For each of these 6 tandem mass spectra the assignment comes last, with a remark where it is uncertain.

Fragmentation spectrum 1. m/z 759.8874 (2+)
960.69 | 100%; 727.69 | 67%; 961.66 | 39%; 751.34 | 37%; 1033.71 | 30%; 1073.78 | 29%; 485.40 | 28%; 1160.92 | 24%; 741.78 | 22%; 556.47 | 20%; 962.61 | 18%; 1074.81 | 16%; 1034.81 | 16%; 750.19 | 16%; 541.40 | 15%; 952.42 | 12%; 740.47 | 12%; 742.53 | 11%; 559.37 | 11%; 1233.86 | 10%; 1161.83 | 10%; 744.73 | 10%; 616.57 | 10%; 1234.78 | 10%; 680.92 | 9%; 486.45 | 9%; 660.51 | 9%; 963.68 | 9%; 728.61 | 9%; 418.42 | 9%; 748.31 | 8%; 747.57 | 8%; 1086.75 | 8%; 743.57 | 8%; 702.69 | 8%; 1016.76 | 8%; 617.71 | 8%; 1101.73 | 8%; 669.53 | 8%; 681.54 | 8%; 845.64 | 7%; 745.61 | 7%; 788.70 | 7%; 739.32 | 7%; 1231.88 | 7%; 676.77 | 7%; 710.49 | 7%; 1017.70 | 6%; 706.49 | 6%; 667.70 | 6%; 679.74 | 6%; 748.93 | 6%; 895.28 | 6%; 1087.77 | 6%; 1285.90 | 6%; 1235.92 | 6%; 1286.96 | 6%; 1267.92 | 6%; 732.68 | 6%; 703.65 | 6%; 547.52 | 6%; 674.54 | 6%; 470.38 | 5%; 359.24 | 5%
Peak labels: y_4 418.42, y_5 547.52, y_6 660.51, y_7 788.70, y_8 845.64, y_9 960.69, y_10 1073.78, y_11 1160.92, y_12 1231.88, y_12++ 616.57, y_13++ 680.92, b_4 359.24, b_6 559.37, b_7 674.54, b_11 1101.73, b_13 1285.90, b_6-H2O 541.40, b_13-H2O 1267.92, p-H2O++ 751.34, y_9 iso1 961.66, y_10 iso1 1074.81, y_11 iso1 1161.83, b_13 iso1 1286.96
Candidate sequences:
#1 SAEASLN(+0.98)GQLEALSK (0.99)

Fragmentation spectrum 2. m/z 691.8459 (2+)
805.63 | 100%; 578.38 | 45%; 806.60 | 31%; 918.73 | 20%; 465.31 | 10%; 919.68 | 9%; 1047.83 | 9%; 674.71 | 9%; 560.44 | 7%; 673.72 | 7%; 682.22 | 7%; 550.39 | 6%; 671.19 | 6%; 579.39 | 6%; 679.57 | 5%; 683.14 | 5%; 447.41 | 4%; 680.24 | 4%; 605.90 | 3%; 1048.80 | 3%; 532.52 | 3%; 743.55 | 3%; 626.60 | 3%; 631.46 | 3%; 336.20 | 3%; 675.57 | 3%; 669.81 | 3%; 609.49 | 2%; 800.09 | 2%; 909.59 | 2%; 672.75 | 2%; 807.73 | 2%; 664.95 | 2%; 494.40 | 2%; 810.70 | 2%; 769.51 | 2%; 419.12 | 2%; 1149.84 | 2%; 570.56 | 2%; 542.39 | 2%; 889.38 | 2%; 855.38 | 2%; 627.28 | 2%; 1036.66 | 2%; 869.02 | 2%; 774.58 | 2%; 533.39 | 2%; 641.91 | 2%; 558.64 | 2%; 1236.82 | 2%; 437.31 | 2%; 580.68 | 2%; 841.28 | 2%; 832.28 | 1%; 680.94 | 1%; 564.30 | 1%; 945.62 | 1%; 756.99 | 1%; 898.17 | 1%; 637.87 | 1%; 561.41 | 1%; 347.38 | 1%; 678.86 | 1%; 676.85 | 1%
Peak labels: y_3 347.38, y_4 494.40, y_5 609.49, y_7 805.63, y_8 918.73, y_9 1047.83, b_3 336.20, b_4 465.31, b_5 578.38, b_4-H2O 447.41, b_5-H2O 560.44, a_5 550.39, b_5 iso1 579.39, y_7 iso1 806.60, y_8 iso1 919.68, y_9 iso1 1048.80
Candidate sequences:
#1 N(+0.98)GYEIPVDFLSK (0.98)

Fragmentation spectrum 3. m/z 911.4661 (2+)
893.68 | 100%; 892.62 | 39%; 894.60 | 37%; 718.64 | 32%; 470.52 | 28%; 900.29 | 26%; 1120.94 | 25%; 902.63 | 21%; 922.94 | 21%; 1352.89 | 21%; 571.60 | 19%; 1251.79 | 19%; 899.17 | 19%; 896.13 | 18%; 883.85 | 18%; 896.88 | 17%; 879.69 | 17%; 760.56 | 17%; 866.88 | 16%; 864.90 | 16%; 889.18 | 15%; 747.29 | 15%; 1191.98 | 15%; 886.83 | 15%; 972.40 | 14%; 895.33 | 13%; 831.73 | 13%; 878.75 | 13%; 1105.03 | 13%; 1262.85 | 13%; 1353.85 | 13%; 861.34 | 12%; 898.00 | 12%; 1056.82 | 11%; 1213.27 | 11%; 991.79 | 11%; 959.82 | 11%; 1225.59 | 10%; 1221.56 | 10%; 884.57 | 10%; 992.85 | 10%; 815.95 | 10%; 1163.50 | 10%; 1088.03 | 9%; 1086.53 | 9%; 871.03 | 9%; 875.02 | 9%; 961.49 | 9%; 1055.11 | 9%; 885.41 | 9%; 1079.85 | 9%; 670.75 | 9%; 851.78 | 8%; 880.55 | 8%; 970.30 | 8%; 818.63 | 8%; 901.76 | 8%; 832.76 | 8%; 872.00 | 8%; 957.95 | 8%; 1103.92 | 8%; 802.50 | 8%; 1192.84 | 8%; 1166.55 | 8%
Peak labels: y_4 470.52, y_5 571.60, y_6 718.64, y_7 831.73, y_9 1120.94, y_10 1191.98, y_11 1262.85, b_9 991.79, b_11 1251.79, b_12 1352.89, y_9-NH3 1103.92, y_7 iso1 832.76, y_10 iso1 1192.84, b_12 iso1 1353.85
Candidate sequences:
#1 SDELDAAW(+31.99)AIFTPLLK (0.90)

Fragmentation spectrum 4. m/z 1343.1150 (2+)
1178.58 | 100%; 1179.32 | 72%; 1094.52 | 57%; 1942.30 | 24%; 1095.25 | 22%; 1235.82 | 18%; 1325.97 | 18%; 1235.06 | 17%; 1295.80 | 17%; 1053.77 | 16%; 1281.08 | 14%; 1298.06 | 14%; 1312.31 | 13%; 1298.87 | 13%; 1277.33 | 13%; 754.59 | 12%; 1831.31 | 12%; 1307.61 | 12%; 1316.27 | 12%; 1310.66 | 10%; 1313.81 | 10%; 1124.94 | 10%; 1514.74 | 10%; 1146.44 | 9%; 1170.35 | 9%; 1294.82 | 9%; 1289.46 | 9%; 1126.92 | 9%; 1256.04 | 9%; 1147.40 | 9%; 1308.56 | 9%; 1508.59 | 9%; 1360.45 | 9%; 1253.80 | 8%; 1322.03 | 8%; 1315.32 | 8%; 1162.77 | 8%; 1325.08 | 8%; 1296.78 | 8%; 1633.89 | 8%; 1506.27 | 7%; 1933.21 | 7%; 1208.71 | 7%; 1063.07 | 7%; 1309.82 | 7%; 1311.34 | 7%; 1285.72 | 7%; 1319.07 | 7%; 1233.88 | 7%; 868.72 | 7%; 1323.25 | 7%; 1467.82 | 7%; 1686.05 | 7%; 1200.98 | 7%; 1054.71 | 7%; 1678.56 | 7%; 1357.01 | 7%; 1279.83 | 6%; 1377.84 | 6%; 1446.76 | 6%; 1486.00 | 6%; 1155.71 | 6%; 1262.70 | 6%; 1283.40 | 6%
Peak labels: y_6 754.59, y_8 1053.77, y_9 1124.94, y_10 1256.04, y_11 1357.01, y_12 1486.00, y_19++ 1094.52, y_21++ 1178.58, y_12-H2O 1467.82, y_8 iso1 1054.71
Candidate sequences:
#1 TDIPAPDM(+15.99)GTNAQ(+0.98)TMAWILDEYSK (0.35)
#2 TDIPAPDM(+15.99)GTN(+0.98)AQTMAWILDEYSK (0.20)

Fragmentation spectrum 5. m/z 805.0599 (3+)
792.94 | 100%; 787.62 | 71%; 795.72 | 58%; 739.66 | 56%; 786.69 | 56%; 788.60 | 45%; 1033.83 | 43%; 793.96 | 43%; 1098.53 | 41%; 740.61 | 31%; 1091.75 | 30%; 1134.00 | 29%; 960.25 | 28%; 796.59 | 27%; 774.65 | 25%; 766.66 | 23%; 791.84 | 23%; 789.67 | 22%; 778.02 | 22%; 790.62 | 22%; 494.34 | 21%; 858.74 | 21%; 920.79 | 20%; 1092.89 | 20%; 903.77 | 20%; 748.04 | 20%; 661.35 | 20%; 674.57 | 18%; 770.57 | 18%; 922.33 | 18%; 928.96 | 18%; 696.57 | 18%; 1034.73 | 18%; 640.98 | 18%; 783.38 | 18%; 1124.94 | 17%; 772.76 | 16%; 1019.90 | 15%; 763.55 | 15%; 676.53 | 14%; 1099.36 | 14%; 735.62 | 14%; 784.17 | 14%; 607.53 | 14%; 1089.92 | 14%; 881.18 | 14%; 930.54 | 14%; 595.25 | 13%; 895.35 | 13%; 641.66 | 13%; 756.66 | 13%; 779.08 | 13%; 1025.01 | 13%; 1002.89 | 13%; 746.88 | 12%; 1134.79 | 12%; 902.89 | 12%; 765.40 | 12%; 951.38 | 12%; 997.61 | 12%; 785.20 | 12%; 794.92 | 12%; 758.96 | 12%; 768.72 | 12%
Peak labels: y_4 494.34, y_5 607.53, y_6 735.62, y_8 920.79, y_10 1091.75, y_14++ 696.57, y_15++ 778.02, b_6 674.57, b_8 858.74, b_19++ 960.25, b_20++ 1033.83, y_7-H2O 774.65, b_22++ or y_22-H2O++ 1134.00, y_10 iso1 1092.89
Candidate sequences:
#1 KNNVAM(+15.99)AIYGDGAGNQGQLFEAK via the M+1 peak (0.90)

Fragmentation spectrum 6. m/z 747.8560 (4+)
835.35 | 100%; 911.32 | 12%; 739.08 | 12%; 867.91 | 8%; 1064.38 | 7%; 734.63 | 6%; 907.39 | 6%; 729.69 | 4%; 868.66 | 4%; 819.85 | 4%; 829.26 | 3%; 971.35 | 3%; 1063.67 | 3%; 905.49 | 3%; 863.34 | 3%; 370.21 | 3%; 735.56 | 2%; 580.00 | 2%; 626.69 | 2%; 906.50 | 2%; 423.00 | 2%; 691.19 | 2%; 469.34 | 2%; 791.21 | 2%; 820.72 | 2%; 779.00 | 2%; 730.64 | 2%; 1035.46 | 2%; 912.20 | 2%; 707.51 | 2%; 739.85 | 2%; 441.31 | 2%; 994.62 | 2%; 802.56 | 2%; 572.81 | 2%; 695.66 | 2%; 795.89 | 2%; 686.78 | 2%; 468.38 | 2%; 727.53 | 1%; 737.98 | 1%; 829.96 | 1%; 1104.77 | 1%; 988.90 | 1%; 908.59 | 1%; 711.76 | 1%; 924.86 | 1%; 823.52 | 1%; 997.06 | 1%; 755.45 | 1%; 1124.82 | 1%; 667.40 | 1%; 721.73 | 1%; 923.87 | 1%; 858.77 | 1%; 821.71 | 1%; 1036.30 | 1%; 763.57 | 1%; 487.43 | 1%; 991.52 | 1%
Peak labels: y_8 907.39, y_14++ 734.63, y_15++ 791.21, y_21++ 1063.67, b_3-NH3 370.21
Candidate sequences:
#1 QEEVPAAHGQESSGLSSGLESSGFESKPR via the M+1 peak (0.98)

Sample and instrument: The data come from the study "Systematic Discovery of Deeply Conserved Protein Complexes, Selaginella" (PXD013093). Organism of origin: Selaginella moellendorffii. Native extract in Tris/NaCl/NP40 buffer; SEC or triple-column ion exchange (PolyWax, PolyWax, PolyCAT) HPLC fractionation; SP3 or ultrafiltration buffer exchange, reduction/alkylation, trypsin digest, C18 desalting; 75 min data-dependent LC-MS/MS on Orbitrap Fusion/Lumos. The protease used was trypsin. The measurements were made on Orbitrap Fusion Lumos. Fragment masses are of low resolution, good to about 0.5 m/z.